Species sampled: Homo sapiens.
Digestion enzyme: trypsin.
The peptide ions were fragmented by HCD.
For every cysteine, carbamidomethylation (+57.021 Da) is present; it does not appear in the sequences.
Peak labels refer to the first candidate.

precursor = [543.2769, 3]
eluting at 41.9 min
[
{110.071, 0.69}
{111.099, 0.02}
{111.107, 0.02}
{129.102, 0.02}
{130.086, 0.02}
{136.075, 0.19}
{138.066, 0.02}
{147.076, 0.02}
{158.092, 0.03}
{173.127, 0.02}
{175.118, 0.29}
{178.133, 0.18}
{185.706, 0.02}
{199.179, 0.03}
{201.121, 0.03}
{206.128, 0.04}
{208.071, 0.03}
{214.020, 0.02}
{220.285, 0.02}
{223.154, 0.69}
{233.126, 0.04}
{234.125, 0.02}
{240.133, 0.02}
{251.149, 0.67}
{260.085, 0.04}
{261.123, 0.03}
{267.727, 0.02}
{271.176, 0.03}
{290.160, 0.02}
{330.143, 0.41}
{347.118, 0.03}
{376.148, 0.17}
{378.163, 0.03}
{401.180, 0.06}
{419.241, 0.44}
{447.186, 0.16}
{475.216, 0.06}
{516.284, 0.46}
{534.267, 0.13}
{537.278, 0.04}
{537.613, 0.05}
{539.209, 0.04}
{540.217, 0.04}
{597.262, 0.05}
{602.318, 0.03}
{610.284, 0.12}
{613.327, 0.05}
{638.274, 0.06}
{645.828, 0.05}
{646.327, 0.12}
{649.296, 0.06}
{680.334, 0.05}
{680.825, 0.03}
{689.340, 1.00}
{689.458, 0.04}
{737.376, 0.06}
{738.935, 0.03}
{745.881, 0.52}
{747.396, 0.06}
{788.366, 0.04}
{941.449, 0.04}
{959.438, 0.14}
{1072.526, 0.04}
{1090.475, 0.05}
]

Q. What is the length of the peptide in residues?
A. 14 residues.

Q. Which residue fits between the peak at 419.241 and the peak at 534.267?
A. Observed difference: 115.026. Matching residue: asparagine (N) with deamidation. Residue mass: 115.027.

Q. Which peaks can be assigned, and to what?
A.
- y1 +R, 175.118
- y3 +ML, 419.241
- y4 +N(+0.98), 534.267
- y5 +D, 649.296
- y8²⁺ +LLR, 516.284
- y11²⁺ +SGD, 645.828
- y12²⁺ +S, 689.340
- y13²⁺ +L, 745.881
- b2 +HL, 251.149
- b6, 597.262
- y1-NH3, 158.092
- y2-NH3, 271.176
- y6-NH3, 788.366
- y12-H2O²⁺, 680.334
- y12-NH3²⁺, 680.825
- a2, 223.154
- p-H2O³⁺, 537.278
- internal LS-CO, 173.127
- internal LS, 201.121
- internal SGD, 260.085
- internal SSGD, 347.118
- immonium H, 110.071
- p-H2O³⁺ isotope, 537.613

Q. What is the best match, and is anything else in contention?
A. HLSSGDLLRDN(+0.98)MLR
Chance of being right: 0.99

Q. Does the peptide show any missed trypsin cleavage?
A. 1 skipped, after R9.